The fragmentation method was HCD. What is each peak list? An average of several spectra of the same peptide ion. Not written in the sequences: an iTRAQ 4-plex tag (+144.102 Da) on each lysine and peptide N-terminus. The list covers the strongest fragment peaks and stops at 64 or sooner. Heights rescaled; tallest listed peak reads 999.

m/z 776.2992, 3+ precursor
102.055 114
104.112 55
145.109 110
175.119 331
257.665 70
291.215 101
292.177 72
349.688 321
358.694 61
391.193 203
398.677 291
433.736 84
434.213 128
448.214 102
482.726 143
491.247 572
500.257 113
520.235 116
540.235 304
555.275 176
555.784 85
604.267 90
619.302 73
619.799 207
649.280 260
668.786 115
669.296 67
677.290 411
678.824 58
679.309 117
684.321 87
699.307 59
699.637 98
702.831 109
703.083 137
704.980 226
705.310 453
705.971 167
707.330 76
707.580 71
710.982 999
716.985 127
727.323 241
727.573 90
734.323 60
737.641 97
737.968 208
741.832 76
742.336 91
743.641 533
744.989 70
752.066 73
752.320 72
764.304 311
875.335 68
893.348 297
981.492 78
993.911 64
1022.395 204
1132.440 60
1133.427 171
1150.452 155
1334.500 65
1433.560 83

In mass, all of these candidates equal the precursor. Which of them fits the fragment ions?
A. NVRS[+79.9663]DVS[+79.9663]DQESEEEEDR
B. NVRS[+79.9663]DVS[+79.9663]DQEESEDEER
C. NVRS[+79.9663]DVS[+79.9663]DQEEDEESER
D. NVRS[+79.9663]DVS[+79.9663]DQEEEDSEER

Candidate C: NVRS[+79.9663]DVS[+79.9663]DQEEDEESER. b and y ions matched to peaks: 8 for A, 9 for B, 11 for C and 9 for D.

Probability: 99%
Peak labels:
175.12 y1
391.19 y3
520.24 y4
649.28 y5
764.30 y6
893.35 y7
1022.40 y8
1150.45 y9
257.67 b3 2+
398.68 b5 2+
448.21 b6 2+
875.34 y7-H2O
1132.44 y9-H2O
1133.43 y9-NH3
1334.50 y11-H3PO4
1433.56 y12-H3PO4
292.18 b4-H3PO4 2+
349.69 b5-H3PO4 2+
482.73 b7-H3PO4 2+
540.24 b8-H3PO4 2+
604.27 b9-H3PO4 2+
668.79 b10-H3PO4 2+
743.64 p-H3PO4 3+
102.06 immonium E
145.11 tag ion
669.30 b10-H3PO4 2+ iso1